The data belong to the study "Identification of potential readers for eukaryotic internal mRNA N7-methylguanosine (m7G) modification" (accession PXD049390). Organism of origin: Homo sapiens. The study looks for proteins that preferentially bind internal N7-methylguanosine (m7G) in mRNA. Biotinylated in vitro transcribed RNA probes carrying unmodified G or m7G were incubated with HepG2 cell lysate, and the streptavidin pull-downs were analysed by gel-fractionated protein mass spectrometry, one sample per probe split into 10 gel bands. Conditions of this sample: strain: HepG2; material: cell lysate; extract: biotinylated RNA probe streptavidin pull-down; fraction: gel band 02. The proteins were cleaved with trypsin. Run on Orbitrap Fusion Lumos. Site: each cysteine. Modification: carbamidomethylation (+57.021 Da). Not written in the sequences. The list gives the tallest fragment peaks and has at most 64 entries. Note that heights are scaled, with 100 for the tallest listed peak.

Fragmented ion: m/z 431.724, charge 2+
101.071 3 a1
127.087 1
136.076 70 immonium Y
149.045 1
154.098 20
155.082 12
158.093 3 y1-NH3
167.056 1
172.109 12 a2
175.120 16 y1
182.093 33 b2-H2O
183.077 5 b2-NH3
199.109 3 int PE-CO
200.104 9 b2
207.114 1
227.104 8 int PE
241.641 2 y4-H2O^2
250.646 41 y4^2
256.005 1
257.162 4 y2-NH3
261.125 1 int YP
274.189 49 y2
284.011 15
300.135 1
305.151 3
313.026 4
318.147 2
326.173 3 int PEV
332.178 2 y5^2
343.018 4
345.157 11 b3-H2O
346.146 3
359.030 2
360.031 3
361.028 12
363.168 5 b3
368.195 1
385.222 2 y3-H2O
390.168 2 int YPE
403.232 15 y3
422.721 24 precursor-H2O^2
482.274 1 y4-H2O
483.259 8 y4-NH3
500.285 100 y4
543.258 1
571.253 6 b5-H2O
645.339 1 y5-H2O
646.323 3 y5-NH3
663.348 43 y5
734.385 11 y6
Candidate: QAYPEVR, probability 0.99
Elemental formula: C38H59N11O12
Matched intensity: 85%
Cleavages seen: 6 of 6
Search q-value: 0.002
Protein match: ATP-dependent RNA helicase A (DHX9, Q08211)
Location: 532-538
Organism: Homo sapiens
Neutral mass: 861.433 Da
Specificity: one end was not made by the enzyme
Order not fixed by the main ion series: none